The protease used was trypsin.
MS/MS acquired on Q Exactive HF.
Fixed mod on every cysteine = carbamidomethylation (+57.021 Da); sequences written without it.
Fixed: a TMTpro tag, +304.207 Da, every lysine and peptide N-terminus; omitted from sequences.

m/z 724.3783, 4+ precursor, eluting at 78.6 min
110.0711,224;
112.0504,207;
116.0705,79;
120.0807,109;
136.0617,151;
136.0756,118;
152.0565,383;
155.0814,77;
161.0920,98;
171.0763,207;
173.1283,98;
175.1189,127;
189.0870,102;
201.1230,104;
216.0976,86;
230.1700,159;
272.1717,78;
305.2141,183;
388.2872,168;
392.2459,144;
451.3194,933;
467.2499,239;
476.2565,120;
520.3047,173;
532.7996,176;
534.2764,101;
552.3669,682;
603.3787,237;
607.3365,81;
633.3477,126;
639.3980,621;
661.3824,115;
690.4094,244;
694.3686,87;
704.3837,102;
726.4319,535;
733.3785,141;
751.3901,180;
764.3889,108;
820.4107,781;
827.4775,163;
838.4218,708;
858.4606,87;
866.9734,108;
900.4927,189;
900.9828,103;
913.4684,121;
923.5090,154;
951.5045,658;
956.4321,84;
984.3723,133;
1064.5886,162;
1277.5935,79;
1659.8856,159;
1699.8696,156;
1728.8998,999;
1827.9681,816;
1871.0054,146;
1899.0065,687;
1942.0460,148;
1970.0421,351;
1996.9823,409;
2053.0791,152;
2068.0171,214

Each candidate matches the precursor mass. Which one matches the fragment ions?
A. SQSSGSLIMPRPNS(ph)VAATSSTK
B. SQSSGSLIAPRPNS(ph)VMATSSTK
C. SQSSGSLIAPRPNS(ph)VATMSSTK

Pick A, SQSSGSLIMPRPNS(ph)VAATSSTK. How many b and y ions does each candidate match? 17 for A, 15 for B and 12 for C.

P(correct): 99%
Assigned peaks:
1728.8998	b14-H3PO4
451.3194	y1
1827.9681	b15-H3PO4
820.4107	b6-H2O
838.4218	b6
1899.0065	b16-H3PO4
552.3669	y2
951.5045	b7
639.3980	y3
726.4319	y4
1996.9823	b16
1970.0421	b17-H3PO4
2068.0171	b17
171.0763	internal TS-H2O
305.2141	cleaved tag
751.3901	b5
520.3047	b2
827.4775	y5
1064.5886	b8
1659.8856	b13
1699.8696	y13
923.5090	y15-H3PO4++
392.2459	b1
733.3785	b5-H2O
866.9734	y14-H3PO4++
201.1230	internal SL
189.0870	internal TS
161.0920	internal TS-CO
173.1283	internal SL-CO
694.3686	b4
216.0976	internal QS
607.3365	b3